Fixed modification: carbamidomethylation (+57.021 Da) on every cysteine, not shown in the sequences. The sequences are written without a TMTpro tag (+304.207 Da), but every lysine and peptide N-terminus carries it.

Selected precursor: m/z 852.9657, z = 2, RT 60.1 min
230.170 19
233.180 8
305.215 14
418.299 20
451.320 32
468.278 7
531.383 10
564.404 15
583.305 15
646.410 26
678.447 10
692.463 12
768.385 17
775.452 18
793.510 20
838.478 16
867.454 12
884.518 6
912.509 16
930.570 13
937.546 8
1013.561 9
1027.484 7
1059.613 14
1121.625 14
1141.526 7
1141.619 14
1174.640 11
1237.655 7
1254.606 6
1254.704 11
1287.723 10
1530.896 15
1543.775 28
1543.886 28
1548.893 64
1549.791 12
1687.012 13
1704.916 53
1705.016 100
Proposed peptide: YDGQVCGGLK (very strong, 99%)
Modified residues: only the fixed ones; Monoisotopic mass: 1703.9162 Da; Error: +0.4 ppm; Matched intensity: 31%; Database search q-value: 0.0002; Organism: Rattus norvegicus; Observed mass: 1703.917 Da
Annotation:
230.170 19 ?
233.180 8 ?
305.215 14 intact tag
418.299 20 ?
451.320 32 y1
468.278 7 b1
531.383 10 ?
564.404 15 y2
583.305 15 b2
646.410 26 ?
678.447 10 y4
692.463 12 ?
768.385 17 b4
775.452 18 ?
793.510 20 ?
838.478 16 y5
867.454 12 b5
884.518 6 ?
912.509 16 ?
930.570 13 ?
937.546 8 y6
1013.561 9 ?
1027.484 7 b6
1059.613 14 ?
1121.625 14 ?
1141.526 7 b8
1141.619 14 ?
1174.640 11 ?
1237.655 7 y9
1254.606 6 b9
1254.704 11 ?
1287.723 10 ?
1530.896 15 ?
1543.775 28 ?
1543.886 28 ?
1548.893 64 ?
1549.791 12 ?
1687.012 13 ?
1704.916 53 precursor
1705.016 100 ?
Likely co-fragmented peptide: LIDEHTQLK, 2+, precursor 853.01. Ions: 531.383 (b2) | 646.410 (b3) | 692.463 (y3) | 775.452 (b4) | 793.510 (y4) | 912.509 (b5) | 930.570 (y5) | 1013.561 (b6) | 1059.613 (y6) | 1141.619 (b7) | 1174.640 (y7) | 1254.704 (b8) | 1287.723 (y8)

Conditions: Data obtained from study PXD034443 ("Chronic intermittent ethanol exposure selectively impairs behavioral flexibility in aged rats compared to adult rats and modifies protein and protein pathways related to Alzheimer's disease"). Taxon: Rattus norvegicus. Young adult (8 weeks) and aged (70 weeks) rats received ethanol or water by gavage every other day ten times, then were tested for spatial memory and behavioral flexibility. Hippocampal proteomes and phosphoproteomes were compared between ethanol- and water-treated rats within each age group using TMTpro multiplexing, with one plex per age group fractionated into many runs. Digest: trypsin. Data acquired on Q Exactive HF.